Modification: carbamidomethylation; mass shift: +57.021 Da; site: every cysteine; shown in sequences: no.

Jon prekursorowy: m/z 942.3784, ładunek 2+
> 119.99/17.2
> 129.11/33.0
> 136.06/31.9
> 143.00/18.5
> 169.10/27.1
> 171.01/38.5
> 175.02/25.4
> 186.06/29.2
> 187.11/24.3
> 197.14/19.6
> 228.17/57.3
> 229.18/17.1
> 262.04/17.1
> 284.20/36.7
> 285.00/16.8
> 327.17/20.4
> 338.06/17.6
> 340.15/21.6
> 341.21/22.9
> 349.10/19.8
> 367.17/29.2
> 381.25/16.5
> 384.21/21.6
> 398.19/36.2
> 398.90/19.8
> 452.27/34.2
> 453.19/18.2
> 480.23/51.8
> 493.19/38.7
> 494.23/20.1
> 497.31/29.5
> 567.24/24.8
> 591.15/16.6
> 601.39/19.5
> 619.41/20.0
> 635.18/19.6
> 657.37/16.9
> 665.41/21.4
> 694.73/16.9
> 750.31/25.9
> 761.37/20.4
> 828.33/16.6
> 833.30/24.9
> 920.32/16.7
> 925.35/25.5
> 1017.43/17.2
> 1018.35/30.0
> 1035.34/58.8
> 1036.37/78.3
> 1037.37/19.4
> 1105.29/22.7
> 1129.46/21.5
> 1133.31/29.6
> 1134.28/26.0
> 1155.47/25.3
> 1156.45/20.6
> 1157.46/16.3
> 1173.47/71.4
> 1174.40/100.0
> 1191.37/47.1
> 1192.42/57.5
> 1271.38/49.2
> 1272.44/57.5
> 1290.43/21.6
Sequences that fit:
1. GLLNVSS[+79.9663]PSTS[+79.9663]GMGSSSR: 75%
2. GLLNVS[+79.9663]SPSTS[+79.9663]GMGSSSR: 15%
Same sequence; the site is what is uncertain.
Organism: Arabidopsis thaliana; Precursor neutral mass: 1882.742 Da
Annotated peaks (best match):
  143.00 a2
  171.01 b2
  175.02 y1
  262.04 y2
  284.20 b3
  349.10 y3
  381.25 b4-NH3
  398.19 b4
  480.23 b5-NH3
  493.19 y5
  497.31 b5
  567.24 b6-NH3
  694.73 y14-H3PO4^2 or y13^2
  750.31 y8-H3PO4 or b8-H3PO4
  1018.35 y10-H2O or b10-H2O
  1035.34 y11-H3PO4
  1036.37 y10
  1037.37 y10 13C
  1133.31 y11
  1134.28 y11 13C

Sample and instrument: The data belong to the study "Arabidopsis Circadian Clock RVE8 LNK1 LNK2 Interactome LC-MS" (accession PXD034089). Sample organism: Arabidopsis thaliana. Sample conditions: material: seedlings; medium: half-strength Murashige and Skoog agar with 1% sucrose; setting: 12 h light:12 h dark, 22 °C. Spectra were acquired on Orbitrap Fusion Lumos. Fragment tolerance: 0.5 m/z.